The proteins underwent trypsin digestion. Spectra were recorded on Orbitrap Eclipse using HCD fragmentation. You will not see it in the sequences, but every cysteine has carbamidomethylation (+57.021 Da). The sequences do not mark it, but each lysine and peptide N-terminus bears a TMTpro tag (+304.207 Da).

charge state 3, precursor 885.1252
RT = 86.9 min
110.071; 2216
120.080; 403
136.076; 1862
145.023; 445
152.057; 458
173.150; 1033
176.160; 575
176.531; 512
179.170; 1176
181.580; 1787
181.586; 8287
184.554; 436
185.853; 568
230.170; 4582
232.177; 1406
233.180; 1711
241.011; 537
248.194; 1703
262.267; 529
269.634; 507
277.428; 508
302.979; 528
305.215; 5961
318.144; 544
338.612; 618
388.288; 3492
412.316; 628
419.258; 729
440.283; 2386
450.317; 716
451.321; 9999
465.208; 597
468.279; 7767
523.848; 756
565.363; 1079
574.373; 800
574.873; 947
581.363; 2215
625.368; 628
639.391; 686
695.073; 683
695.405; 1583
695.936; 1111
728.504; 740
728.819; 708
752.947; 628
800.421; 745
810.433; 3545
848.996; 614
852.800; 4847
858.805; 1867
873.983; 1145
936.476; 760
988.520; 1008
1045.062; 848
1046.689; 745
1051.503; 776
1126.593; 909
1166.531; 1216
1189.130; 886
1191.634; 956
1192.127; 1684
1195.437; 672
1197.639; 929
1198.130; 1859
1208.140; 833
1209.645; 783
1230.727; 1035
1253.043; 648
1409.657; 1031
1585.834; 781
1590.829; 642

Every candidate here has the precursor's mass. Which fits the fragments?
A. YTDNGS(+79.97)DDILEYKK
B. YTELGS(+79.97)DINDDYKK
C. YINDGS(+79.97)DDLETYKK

Result: C, YINDGS(+79.97)DDLETYKK.

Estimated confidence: confident
Matched peaks:
* 136.08 = Imm-Y
* 305.22 = tag ion
* 440.28 = a1
* 451.32 = y1
* 468.28 = b1
* 523.85 = y3²⁺
* 565.36 = y4-H2O²⁺
* 574.37 = y4²⁺
* 574.87 = y4²⁺ isotope
* 581.36 = b2
* 695.41 = b3
* 752.95 = y7²⁺
* 810.43 = b4
* 936.48 = b6-H3PO4
* 1046.69 = y3
* 1051.50 = b7-H3PO4
* 1166.53 = b8-H3PO4